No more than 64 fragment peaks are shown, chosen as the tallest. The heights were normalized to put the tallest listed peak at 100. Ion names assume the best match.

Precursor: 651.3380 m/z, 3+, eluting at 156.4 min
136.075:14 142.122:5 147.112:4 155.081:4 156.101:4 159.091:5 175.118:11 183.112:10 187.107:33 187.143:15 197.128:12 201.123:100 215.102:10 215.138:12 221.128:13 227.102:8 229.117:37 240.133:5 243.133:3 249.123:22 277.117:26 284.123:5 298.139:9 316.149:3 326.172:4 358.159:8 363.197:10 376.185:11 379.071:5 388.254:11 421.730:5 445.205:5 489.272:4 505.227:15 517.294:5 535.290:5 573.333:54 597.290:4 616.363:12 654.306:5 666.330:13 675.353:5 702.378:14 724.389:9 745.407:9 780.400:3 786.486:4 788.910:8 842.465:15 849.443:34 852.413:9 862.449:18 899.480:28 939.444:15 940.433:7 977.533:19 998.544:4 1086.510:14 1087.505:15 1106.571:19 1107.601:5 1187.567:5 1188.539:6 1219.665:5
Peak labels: {"a2": 201.123, "y5": 573.333, "b2": 229.117, "y7": 849.443, "FE internal": 277.117, "FE-28 internal": 249.123, "y9": 1106.571, "y8": 977.533, "y14^2": 862.449, "b4": 505.227, "y6": 702.378, "EL-28 internal": 215.138, "b3": 376.185, "y1": 175.118, "y3": 363.197, "y12^2": 724.389, "EP internal": 227.102, "EVE internal": 358.159, "y13^2": 788.910, "y10": 1219.665, "y8^2": 489.272, "y13-17^2": 780.400, "EL internal": 243.133}
Putative peptide: DLFEVELEKFEPLSTR [secure, 99%]
Chemical formula: C89H138N20O29; Theoretical neutral mass: 1950.9939 Da; Precursor mass error: -0.9 ppm; Share of listed intensity explained: 56%; Backbone bonds with an ion: 11 of 15; Protein: Vacuolar-sorting protein BRO1 (BRO1, P48582); Precursor neutral mass: 1950.992 Da; Residues whose order the peaks leave open: D1-L2, V5-E6, P12-L13, S14-T15

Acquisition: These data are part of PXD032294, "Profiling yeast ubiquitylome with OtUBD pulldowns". The analysed material came from Saccharomyces cerevisiae. Proteolysis was carried out with trypsin. Data acquired on Q Exactive.